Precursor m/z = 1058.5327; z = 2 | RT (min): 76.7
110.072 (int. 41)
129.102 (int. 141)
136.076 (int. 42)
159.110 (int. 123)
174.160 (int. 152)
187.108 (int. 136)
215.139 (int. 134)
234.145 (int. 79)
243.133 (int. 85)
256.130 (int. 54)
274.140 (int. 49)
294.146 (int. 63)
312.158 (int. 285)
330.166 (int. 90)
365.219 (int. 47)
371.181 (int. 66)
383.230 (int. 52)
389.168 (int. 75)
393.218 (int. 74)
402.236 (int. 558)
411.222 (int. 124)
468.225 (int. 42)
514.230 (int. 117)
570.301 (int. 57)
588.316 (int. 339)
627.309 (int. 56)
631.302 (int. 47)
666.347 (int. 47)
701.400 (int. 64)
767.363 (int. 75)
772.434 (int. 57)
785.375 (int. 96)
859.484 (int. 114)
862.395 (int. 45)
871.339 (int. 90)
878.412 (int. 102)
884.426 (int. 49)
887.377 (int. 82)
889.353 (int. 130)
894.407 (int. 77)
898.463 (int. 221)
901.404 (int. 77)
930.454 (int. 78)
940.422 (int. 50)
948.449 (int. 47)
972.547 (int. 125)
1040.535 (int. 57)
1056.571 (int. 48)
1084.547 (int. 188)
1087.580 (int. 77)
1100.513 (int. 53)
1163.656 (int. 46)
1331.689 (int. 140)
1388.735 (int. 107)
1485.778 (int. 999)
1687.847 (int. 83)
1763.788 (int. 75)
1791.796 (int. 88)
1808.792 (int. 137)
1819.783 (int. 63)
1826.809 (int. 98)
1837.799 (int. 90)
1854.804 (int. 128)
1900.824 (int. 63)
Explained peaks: y2 +SK (234.15); y4 +PA (402.24); y5 +W (588.32); y6 +I (701.40); y7 +A (772.43); y8 +S (859.48); y9 +L (972.55); y10 +D (1087.58); y12 +PF (1331.69); y12++ (666.35); y13 +G (1388.74); y14 +P (1485.78); y16 +SD (1687.85); b2 +EI (243.13); b3 +S (330.17); b6 +VSD (631.30); b8 +PG (785.38); y1-H2O (129.10); y5-H2O (570.30); b3-H2O (312.16); b4-H2O (411.22); b8-H2O (767.36); a2 (215.14); int SV (187.11); int PAS (256.13); int SVS (274.14); int SVSD (389.17); int PGPFD (514.23)
Rank 1: EISVSDPGPFDLSAIWPASK [99%]
Modifications: none
Chemical formula: C97H146N22O31
Monoisotopic mass: 2115.0524 Da
Mass error: -0.8 ppm
Matched intensity: 60%
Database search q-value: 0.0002
Observed mass: 2115.051 Da
Order not shown by the fragments: E1-I2, S5-D6, P9-F10, P17-A18, S19-K20

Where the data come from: The proteins had been digested by trypsin.